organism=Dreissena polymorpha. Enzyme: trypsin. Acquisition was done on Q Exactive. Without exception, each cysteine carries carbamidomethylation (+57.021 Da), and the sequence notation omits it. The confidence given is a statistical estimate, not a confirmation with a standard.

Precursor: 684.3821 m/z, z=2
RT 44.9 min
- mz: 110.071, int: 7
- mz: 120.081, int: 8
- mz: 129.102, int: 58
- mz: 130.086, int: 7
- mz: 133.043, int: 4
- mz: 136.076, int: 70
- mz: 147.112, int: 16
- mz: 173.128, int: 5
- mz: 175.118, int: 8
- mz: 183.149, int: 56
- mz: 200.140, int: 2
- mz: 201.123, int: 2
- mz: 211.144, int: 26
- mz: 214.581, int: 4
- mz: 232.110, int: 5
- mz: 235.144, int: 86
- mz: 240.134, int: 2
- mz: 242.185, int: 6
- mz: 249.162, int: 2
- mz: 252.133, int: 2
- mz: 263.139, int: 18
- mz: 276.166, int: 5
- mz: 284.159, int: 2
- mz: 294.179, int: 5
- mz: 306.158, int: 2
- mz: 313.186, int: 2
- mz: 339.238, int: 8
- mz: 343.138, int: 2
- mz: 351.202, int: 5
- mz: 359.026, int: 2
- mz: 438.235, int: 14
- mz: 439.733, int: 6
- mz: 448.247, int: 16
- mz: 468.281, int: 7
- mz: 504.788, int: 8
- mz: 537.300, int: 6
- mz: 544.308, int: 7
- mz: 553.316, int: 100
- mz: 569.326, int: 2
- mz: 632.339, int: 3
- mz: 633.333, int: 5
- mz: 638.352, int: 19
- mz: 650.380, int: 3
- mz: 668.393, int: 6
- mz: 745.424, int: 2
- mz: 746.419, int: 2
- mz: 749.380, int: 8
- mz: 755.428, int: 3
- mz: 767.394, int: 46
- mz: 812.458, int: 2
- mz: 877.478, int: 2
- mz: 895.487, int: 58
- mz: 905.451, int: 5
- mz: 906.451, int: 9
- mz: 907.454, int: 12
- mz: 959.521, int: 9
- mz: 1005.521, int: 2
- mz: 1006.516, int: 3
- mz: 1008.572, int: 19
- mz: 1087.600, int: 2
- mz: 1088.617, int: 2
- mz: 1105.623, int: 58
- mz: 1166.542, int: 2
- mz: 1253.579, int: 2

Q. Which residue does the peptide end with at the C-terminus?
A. Lysine (K).

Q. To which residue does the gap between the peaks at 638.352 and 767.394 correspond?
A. The separation is 129.042, consistent with glutamate (E) at residue mass 129.043.

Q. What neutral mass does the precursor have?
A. 1366.750 Da, the result of (m/z minus 1.00728) times 2.

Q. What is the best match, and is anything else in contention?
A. {"YVPLKETVSGFK": "firm"}

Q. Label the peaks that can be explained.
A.
147.11 → y1
294.18 → y2
351.20 → y3
438.24 → y4
537.30 → y5
638.35 → y6
767.39 → y7
895.49 → y8
448.25 → y8^2+
1008.57 → y9
504.79 → y9^2+
1105.62 → y10
553.32 → y10^2+
263.14 → b2
129.10 → y1-H2O
130.09 → y1-NH3
749.38 → y7-H2O
877.48 → y8-H2O
439.73 → y8-NH3^2+
544.31 → y10-H2O^2+
235.14 → a2
173.13 → internal TV-CO
183.15 → internal PL-CO
201.12 → internal TV
211.14 → internal PL
242.19 → internal LK
339.24 → internal PLK
468.28 → internal PLKE
569.33 → internal PLKET
668.39 → internal PLKETV
120.08 → Imm-F
136.08 → Imm-Y